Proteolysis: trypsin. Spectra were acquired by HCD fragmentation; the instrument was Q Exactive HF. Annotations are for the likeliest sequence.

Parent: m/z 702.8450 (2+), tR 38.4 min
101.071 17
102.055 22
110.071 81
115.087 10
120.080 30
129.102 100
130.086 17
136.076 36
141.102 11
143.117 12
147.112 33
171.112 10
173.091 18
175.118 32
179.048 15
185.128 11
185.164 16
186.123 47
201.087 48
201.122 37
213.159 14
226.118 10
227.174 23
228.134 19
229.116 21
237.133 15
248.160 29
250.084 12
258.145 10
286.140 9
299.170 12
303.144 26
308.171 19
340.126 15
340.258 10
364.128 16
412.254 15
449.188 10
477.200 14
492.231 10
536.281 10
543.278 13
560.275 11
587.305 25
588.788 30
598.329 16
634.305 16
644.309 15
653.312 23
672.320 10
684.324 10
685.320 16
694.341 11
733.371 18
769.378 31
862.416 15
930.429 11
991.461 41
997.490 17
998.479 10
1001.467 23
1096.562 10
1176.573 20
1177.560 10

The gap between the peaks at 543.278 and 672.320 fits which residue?
A difference of 129.042 is observed; it matches glutamate (E), residue mass 129.043.

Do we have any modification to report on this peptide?
No modifications to list.

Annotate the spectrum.
y1	147.11
y2	248.16
y5	634.31
y6	733.37
y7	862.42
y8	991.46
y9^2+	560.28
y10	1176.57
y10^2+	588.79
y11^2+	653.31
b2	229.12
b3	286.14
b5	543.28
b6	672.32
y1-18	129.10
y1-17	130.09
y11-18^2+	644.31
a2	201.12
a3	258.15
prec-17^2+	694.34
immonium Q	101.07
immonium E	102.06

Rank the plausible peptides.
VEGKEEVEQETK
Conf.: 99%

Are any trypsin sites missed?
Missed after K4; count 1.

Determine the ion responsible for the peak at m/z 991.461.
What appears at m/z 991.461 is y8, namely the last 8 residues (EEVEQETK), charge 1+.